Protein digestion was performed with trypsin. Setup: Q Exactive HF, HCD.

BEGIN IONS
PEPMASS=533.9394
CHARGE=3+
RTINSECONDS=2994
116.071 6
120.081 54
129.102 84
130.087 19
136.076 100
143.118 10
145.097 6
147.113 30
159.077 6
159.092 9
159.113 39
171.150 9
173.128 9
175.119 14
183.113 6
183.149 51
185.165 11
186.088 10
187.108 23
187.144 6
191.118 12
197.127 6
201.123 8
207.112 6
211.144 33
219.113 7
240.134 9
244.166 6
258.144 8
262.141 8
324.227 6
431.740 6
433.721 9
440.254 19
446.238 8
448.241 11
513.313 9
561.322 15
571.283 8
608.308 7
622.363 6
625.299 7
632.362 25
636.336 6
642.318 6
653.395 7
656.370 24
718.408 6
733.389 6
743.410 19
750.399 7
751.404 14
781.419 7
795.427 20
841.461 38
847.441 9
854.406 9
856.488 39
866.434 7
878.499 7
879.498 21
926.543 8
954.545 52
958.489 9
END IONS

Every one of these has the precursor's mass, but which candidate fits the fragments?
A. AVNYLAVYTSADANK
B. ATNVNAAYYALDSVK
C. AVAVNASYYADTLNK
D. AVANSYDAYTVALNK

ATNVNAAYYALDSVK, candidate B.

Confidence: confident, 99%
Peak assignments:
129.102	y1-H2O
130.087	y1-NH3
136.076	Y immonium
145.097	a2
147.113	y1
448.241	y4
561.322	y5
571.283	b6
625.299	b7-NH3
632.362	y6
642.318	b7
795.427	y7
958.489	y8